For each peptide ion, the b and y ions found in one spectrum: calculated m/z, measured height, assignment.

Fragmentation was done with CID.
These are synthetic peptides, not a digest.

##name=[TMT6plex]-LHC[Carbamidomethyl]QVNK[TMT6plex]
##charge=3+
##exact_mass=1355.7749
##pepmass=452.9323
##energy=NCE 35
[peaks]
240.660 ... 4 b2²⁺,
245.663 ... 1 y2²⁺,
295.197 ... 1 y3²⁺,
320.676 ... 13 b3²⁺,
343.254 ... 9 b1,
359.226 ... 3 y4²⁺,
376.276 ... 29 y1,
384.705 ... 100 b4²⁺,
434.239 ... 44 b5²⁺,
439.242 ... 24 y5²⁺,
480.313 ... 46 b2,
490.319 ... 89 y2,
491.261 ... 39 b6²⁺,
507.771 ... 3 y6²⁺,
589.387 ... 45 y3,
640.344 ... 13 b3,
717.446 ... 5 y4,
768.402 ... 3 b4

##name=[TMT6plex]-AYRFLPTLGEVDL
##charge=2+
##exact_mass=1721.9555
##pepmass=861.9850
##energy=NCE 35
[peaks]
301.207 ... 1 b1,
464.271 ... 1 b2,
489.292 ... 2 b6²⁺,
539.816 ... 4 b7²⁺,
596.358 ... 9 b8²⁺,
620.372 ... 4 b3,
624.869 ... 12 b9²⁺,
645.345 ... 1 y6,
689.390 ... 94 b10²⁺,
738.924 ... 48 b11²⁺,
767.440 ... 7 b4,
796.438 ... 100 b12²⁺,
843.446 ... 8 y8,
880.524 ... 31 b5,
956.530 ... 1 y9,
977.577 ... 1 b6,
1078.625 ... 6 b7,
1191.709 ... 9 b8,
1248.730 ... 5 b9,
1259.699 ... 1 y11,
1377.773 ... 13 b10,
1422.763 ... 3 y12,
1476.841 ... 2 b11

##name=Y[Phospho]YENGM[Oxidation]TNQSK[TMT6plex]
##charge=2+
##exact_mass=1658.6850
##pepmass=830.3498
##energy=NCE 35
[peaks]
376.276 ... 87 y1,
407.100 ... 56 b2,
463.308 ... 100 y2,
477.250 ... 3 y6²⁺,
505.761 ... 6 y7²⁺,
536.143 ... 7 b3,
562.782 ... 33 y8²⁺,
591.366 ... 63 y3,
627.303 ... 55 y9²⁺,
650.186 ... 20 b4,
705.409 ... 66 y4,
707.207 ... 16 b5,
708.835 ... 16 y10²⁺,
806.457 ... 82 y5,
854.243 ... 19 b6,
953.492 ... 13 y6,
955.290 ... 11 b7,
1010.514 ... 67 y7,
1069.333 ... 5 b8,
1124.557 ... 59 y8,
1197.392 ... 16 b9,
1284.424 ... 16 b10,
1416.663 ... 2 y10

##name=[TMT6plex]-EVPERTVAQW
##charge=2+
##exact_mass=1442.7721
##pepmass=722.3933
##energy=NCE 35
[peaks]
333.156 ... 4 y2,
359.213 ... 65 b1,
404.193 ... 3 y3,
420.742 ... 14 b5²⁺,
445.230 ... 3 y7²⁺,
458.281 ... 49 b2,
471.266 ... 10 b6²⁺,
503.261 ... 7 y4,
520.801 ... 13 b7²⁺,
543.291 ... 3 y9²⁺,
555.334 ... 15 b3,
556.319 ... 30 b8²⁺,
604.309 ... 6 y5,
620.348 ... 79 b9²⁺,
684.377 ... 30 b4,
760.410 ... 30 y6,
840.478 ... 4 b5,
889.453 ... 3 y7,
941.525 ... 3 b6,
986.505 ... 100 y8,
1040.594 ... 7 b7,
1085.574 ... 45 y9,
1111.631 ... 13 b8,
1239.689 ... 7 b9

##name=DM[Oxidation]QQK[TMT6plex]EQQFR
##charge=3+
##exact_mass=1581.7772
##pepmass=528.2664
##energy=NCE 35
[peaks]
175.119 ... 7 y1,
263.070 ... 16 b2,
289.656 ... 2 y4²⁺,
322.187 ... 18 y2,
354.177 ... 1 y5²⁺,
391.128 ... 8 b3,
438.726 ... 42 b5²⁺,
450.246 ... 35 y3,
503.247 ... 34 b6²⁺,
532.806 ... 14 y6²⁺,
567.277 ... 12 b7²⁺,
578.305 ... 29 y4,
596.835 ... 35 y7²⁺,
631.306 ... 17 b8²⁺,
660.865 ... 100 y8²⁺,
704.840 ... 21 b9²⁺,
707.347 ... 37 y5

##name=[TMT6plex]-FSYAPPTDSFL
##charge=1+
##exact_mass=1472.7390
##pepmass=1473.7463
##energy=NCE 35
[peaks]
464.271 ... 8 b2,
627.334 ... 35 b3,
679.330 ... 3 y6,
698.371 ... 86 b4,
776.383 ... 100 y7,
795.424 ... 6 b5,
847.420 ... 8 y8,
993.524 ... 5 b7,
1010.483 ... 1 y9,
1097.515 ... 2 y10,
1108.551 ... 91 b8,
1195.583 ... 14 b9,
1342.652 ... 24 b10